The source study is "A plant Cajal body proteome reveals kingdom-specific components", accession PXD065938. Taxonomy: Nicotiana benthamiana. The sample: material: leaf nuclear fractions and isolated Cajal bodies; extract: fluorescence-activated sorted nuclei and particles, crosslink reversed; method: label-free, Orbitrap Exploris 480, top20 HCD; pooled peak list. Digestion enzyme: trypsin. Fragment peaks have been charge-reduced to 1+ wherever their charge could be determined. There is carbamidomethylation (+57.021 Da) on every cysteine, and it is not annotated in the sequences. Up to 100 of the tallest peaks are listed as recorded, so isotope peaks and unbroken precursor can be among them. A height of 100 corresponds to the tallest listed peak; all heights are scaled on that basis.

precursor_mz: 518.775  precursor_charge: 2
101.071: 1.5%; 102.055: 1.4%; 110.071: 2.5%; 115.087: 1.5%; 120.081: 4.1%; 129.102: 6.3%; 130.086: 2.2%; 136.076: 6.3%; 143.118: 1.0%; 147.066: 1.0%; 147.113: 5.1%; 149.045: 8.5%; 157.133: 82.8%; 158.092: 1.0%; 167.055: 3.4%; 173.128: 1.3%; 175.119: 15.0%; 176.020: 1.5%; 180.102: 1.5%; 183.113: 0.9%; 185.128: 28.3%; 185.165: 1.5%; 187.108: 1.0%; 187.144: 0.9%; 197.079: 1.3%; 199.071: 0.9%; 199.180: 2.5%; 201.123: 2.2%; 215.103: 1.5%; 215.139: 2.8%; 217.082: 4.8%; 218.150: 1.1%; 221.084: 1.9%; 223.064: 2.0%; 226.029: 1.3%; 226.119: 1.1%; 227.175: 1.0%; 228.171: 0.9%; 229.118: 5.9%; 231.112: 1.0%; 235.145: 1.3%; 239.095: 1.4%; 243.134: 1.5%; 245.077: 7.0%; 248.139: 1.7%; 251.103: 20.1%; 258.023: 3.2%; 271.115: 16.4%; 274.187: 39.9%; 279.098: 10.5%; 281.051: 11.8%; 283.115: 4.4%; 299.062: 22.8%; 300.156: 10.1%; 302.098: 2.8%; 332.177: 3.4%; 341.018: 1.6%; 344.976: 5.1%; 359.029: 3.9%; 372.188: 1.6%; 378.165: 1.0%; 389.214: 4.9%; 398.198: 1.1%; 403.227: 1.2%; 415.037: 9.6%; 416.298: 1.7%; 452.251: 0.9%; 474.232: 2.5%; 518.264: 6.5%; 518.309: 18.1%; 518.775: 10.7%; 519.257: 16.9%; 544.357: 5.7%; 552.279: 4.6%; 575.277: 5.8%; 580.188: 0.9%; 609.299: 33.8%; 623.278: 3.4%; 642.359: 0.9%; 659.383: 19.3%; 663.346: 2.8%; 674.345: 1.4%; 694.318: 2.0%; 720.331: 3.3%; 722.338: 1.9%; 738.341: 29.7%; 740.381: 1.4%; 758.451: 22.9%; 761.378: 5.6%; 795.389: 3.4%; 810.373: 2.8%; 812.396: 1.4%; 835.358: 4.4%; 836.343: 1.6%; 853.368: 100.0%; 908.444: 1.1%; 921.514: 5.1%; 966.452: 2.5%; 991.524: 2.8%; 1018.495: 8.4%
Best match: DYVDQLKR (confidence 0.99)
PTMs: none
Chemical formula: C45H73N13O15
Monoisotopic mass: 1035.5349 Da
Measured neutral mass: 1035.535 Da
Order not fixed by the main ion series: L6-K7
Fragment annotation: imm(Q) at 101.07, imm(Y) at 136.08, y1-NH3 at 158.09, y1 at 175.12, a2 at 251.10, b2 at 279.10, b3 at 378.17, y3 at 416.30, y7-H2O++ at 452.25, prec++ at 518.78, y4 at 544.36, y5-NH3 at 642.36, y5 at 659.38, y6 at 758.45, y7 at 921.51